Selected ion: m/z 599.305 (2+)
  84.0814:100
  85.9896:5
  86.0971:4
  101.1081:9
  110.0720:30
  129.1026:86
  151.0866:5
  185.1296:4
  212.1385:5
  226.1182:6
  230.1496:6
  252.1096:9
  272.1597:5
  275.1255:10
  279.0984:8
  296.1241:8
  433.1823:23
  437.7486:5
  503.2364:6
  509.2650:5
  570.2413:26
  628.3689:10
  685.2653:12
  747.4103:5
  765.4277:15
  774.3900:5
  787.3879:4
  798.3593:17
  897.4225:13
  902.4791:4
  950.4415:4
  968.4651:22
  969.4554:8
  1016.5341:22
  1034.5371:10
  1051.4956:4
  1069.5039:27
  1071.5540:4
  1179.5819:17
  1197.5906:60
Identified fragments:
mz,ion
84.0814,immonium K-NH3
86.0971,immonium L/I
101.1081,a(1)
110.0720,immonium H
212.1385,b(2)-H2O
230.1496,b(2)
252.1096,internal-HN
272.1597,internal-TAV
275.1255,internal-HH
279.0984,y(2)-NH3
296.1241,y(2)
433.1823,y(3)
503.2364,internal-IDHH
570.2413,y(4)
628.3689,b(6)
685.2653,y(5)
747.4103,b(7)-H2O
765.4277,b(7)
798.3593,y(6)
897.4225,y(7)
902.4791,b(8)
950.4415,y(8)-H2O
968.4651,y(8)
1016.5341,b(9)
1051.4956,y(9)-H2O
1069.5039,y(9)
Best hit: KTAVIDHHNY
Certainty: high
Monoisotopic mass: 1196.5938 Da; Intensity explained: 64%; Bonds covered: 9 of 9; Protein: Dolichyl-diphosphooligosaccharide--protein glycosyltransferase 48 kDa subunit (DDOST, P39656); Location: 153-162; Protein's organism: Homo sapiens

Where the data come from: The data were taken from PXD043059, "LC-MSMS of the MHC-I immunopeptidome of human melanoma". organism=Homo sapiens. Sample preparation did not include digestion with a protease. Note that the instrument was orbitrap.